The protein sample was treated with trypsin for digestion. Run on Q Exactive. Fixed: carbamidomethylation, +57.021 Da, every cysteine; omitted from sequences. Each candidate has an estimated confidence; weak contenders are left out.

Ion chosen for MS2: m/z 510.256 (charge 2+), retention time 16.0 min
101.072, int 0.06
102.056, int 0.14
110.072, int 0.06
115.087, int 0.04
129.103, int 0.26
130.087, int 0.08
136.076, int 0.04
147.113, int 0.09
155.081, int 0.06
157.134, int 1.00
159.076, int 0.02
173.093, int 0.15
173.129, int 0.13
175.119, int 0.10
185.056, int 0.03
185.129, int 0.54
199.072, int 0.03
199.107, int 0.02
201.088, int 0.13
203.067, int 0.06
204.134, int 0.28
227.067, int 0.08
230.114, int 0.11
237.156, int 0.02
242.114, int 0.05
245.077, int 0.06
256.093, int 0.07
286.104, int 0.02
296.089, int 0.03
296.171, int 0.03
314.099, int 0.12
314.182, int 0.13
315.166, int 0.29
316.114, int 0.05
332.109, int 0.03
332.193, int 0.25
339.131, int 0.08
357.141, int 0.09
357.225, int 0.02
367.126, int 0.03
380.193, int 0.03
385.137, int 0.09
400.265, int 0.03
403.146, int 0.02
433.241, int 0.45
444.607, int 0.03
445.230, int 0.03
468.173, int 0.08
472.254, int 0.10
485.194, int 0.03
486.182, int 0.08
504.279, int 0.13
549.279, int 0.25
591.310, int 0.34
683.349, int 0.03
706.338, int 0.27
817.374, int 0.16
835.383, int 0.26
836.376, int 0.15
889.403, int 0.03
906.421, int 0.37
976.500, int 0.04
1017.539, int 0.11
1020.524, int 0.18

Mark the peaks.
| m/z | ion |
|---|---|
| 101.072 | imm(Q) |
| 102.056 | imm(E) |
| 129.103 | y1-18 |
| 130.087 | y1-17 |
| 147.113 | y1 |
| 155.081 | int. AT-18 |
| 157.134 | a2 |
| 159.076 | int. SA |
| 173.093 | int. AT |
| 185.056 | int. DS-18 |
| 185.129 | b2 |
| 201.088 | int. AE |
| 203.067 | int. DS |
| 204.134 | y2 |
| 227.067 | int. ED-18 |
| 230.114 | int. TQ |
| 245.077 | int. ED |
| 314.099 | int. EDS-18 |
| 314.182 | y3-18 |
| 315.166 | y3-17 |
| 316.114 | int. AED |
| 332.109 | int. EDS |
| 332.193 | y3 |
| 403.146 | int. AEDS |
| 433.241 | y4 |
| 504.279 | y5 |
| 591.310 | y6 |
| 706.338 | y7 |
| 817.374 | y8-18 |
| 835.383 | y8 |
| 906.421 | y9 |

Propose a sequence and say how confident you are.
LAEDSATQGK
Probability: 0.99
Probably mixed in: TVRDPNYR (2+, m/z 510.77): y1 175.119, b3 357.225, b4 472.254, y4 549.279, b6 683.349